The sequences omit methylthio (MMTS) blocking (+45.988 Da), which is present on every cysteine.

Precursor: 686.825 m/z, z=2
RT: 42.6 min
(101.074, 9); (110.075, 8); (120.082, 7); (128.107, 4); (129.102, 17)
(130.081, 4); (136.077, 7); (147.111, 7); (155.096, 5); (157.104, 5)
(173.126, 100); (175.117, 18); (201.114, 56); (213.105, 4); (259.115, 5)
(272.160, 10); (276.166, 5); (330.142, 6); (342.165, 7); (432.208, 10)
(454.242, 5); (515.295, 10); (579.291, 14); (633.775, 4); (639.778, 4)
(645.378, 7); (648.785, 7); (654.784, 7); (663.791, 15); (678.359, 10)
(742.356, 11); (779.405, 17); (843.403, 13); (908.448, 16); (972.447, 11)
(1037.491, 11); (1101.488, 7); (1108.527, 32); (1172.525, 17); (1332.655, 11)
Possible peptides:
  TVAEETYGM(ox)VTR (near certain, 99%)
Elemental formula: C57H93N15O22S
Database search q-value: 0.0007
Ions assigned:
immonium Y 136.077
a2+ 173.126
y1+ 175.117
b3+ 272.160
y2+ 276.166
y5-CH4SO+ 515.295
y5+ 579.291
y6-CH4SO+ 678.359
y6+ 742.356
y7-CH4SO+ 779.405
y7+ 843.403
y8-CH4SO+ 908.448
y8+ 972.447
y9-CH4SO+ 1037.491
y9+ 1101.488
y10-CH4SO+ 1108.527
y10+ 1172.525

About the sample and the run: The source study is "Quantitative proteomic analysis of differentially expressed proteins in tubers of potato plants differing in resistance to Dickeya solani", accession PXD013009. Material from Solanum tuberosum was analysed. Recorded for this sample: material: tuber tissue. The digest was prepared with trypsin. Mass spectrometer: Q Exactive.